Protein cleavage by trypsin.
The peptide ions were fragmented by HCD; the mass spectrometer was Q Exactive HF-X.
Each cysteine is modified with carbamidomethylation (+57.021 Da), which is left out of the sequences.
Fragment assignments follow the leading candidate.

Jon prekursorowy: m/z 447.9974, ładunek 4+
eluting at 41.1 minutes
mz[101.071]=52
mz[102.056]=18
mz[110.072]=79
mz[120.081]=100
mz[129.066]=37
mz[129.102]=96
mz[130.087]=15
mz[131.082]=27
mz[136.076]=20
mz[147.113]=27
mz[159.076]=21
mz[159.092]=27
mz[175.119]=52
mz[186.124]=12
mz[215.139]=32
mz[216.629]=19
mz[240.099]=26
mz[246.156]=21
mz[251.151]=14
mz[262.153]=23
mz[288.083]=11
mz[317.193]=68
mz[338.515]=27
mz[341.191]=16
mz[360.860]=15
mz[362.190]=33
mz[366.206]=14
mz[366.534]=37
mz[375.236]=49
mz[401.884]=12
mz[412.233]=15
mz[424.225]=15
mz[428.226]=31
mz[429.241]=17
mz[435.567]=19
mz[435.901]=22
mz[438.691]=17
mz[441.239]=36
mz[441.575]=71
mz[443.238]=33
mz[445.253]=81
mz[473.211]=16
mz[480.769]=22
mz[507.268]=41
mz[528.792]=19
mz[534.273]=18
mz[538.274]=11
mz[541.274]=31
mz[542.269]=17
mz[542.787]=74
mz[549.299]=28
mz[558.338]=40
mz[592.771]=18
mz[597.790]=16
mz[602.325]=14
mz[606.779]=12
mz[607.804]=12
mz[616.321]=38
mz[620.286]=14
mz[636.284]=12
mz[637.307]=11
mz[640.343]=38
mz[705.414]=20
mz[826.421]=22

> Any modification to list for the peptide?
The answer is no.

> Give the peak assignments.
- 175.119: y1
- 246.156: y2
- 317.193: y3
- 445.253: y4
- 558.338: y5
- 186.124: b2
- 538.274: b5
- 443.238: b8++
- 507.268: b9++
- 338.515: b9+++
- 542.787: b10++
- 362.190: b10+++
- 616.321: b11++
- 428.226: y4-NH3
- 534.273: b10-NH3++
- 607.804: b11-NH3++
- 251.151: int. LH
- 101.071: immonium Q
- 110.072: immonium H
- 120.081: immonium F

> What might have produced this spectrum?
GKTNHPLHQAFLQAAR [99%]